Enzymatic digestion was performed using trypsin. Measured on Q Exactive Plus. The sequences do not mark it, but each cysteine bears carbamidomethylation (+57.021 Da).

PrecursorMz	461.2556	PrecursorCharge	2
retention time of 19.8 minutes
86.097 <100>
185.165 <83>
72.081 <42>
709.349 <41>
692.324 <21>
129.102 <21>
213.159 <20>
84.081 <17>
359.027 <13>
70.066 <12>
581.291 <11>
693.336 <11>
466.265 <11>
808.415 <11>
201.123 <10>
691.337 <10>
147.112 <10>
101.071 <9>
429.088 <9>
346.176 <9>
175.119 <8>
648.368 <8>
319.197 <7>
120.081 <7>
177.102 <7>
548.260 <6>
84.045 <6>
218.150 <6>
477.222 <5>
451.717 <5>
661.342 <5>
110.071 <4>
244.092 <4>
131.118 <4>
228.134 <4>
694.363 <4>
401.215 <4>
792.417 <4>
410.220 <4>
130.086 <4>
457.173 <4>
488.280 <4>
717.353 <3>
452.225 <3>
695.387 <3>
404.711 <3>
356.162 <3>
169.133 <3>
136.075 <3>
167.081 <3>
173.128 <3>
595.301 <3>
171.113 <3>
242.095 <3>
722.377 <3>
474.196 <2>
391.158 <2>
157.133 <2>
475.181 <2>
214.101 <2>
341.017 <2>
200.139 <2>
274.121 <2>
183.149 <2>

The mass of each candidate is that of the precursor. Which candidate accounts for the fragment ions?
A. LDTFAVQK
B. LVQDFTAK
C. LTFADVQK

LVQDFTAK, option B. Match counts for b and y ions: 3 for A, 9 for B and 3 for C.

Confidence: firm
Identified fragments: 86.10 immonium L/I, 185.17 a2, 72.08 immonium V, 709.35 y6, 692.32 y6-NH3, 129.10 y1-H2O, 213.16 b2, 84.08 immonium K-NH3, 581.29 y5, 466.27 y4, 808.42 y7, 201.12 y2-NH3, 691.34 y6-H2O, 147.11 y1, 101.07 immonium Q, 346.18 y6-H2O^2, 319.20 y3, 120.08 immonium F, 84.05 immonium Q-NH3, 218.15 y2, 244.09 internal-QD, 228.13 internal-VQ, 130.09 y1-NH3, 404.71 y7^2, 391.16 internal-QDF, 200.14 y2-H2O